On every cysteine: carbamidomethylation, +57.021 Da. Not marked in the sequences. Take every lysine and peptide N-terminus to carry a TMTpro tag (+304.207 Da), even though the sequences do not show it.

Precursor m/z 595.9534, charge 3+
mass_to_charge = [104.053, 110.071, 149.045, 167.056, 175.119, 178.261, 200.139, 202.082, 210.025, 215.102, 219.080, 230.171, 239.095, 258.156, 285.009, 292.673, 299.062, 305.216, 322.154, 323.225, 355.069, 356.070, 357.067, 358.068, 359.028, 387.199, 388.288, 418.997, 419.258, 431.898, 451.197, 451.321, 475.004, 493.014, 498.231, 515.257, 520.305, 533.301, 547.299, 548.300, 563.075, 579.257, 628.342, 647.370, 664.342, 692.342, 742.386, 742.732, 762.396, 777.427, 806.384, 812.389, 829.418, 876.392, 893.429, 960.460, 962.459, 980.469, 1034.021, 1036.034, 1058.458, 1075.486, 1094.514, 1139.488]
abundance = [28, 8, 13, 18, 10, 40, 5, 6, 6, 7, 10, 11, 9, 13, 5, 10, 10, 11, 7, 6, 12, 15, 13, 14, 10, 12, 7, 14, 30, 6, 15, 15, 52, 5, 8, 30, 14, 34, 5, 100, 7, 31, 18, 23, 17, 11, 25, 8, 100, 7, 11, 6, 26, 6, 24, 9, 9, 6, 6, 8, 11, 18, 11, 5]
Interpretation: NEVDMSNIQEM[Oxidation]R
Estimated probability: 99%
Other possibilities: n/a
Mods: oxidation on M11
Molecular formula: C65[13C]7H121N19[15N]2O27S2
Error: +1.5 ppm
Backbone bonds with an ion: 11 of 11
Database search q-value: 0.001
Protein: Dihydrolipoyllysine-residue succinyltransferase component of 2-oxoglutarate dehydrogenase complex, mitochondrial (Dlst, Q9D2G2)
Location: 253-264
Measured neutral mass: 1784.838 Da
Stretches of unproven order: none
Fragment matches: [(104.053, "immonium M"), (175.119, "y1+"), (202.082, "int SN"), (215.102, "int VD"), (219.080, "int MS"), (258.156, "y2-CH4SO+"), (305.216, "cleaved tag"), (322.154, "y2+"), (387.199, "y3-CH4SO+"), (419.258, "b1+"), (451.197, "y3+"), (515.257, "y4-CH4SO+"), (520.305, "a2+"), (548.300, "b2+"), (579.257, "y4+"), (628.342, "y5-CH4SO+"), (647.370, "b3+"), (692.342, "y5+"), (742.386, "y6-CH4SO+"), (762.396, "b4+"), (806.384, "y6+"), (829.418, "y7-CH4SO+"), (876.392, "y7-NH3+"), (893.429, "b5+"), (960.460, "y8-CH4SO+"), (962.459, "b6-H2O+"), (980.469, "b6+"), (1075.486, "y9-CH4SO+"), (1094.514, "b7+"), (1139.488, "y9+")]

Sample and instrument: Sample origin: Mus musculus. The sample: material: heart. Protease: trypsin. Instrument used: Orbitrap Fusion Lumos. Fragmentation used: HCD.